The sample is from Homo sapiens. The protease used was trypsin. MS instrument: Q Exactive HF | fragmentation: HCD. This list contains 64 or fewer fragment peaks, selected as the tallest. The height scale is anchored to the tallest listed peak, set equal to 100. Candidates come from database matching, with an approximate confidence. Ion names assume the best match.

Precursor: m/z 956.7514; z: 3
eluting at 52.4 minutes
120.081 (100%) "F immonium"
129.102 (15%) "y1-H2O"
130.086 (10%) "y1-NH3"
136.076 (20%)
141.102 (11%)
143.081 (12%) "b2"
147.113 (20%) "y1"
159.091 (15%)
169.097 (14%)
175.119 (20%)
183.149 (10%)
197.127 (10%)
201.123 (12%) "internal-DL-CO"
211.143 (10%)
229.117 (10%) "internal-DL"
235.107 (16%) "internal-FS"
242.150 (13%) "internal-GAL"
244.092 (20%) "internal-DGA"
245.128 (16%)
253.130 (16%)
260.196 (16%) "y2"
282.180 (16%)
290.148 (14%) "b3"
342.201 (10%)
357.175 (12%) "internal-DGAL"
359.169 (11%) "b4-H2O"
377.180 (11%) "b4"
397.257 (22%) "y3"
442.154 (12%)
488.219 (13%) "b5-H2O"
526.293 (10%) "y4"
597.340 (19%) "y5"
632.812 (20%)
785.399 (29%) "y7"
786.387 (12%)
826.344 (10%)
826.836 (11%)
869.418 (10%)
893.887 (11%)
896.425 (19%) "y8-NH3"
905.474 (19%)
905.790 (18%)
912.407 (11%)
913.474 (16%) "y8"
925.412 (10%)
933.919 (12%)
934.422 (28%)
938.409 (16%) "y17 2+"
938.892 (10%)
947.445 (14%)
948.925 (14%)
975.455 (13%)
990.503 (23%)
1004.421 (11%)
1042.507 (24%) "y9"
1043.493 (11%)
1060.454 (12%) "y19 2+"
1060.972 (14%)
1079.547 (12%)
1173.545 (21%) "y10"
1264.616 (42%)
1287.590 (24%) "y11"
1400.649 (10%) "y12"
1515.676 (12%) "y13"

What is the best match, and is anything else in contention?
AAFSEDGALMDGGMDLNMEQGMAEHLK (confident)

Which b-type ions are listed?
b2, b3 and b4.

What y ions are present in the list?
y1, y2, y3, y4, y5, y7, y8, y9, y10, y11, y12, y13, y17 and y19.

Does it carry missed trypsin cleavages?
No, none.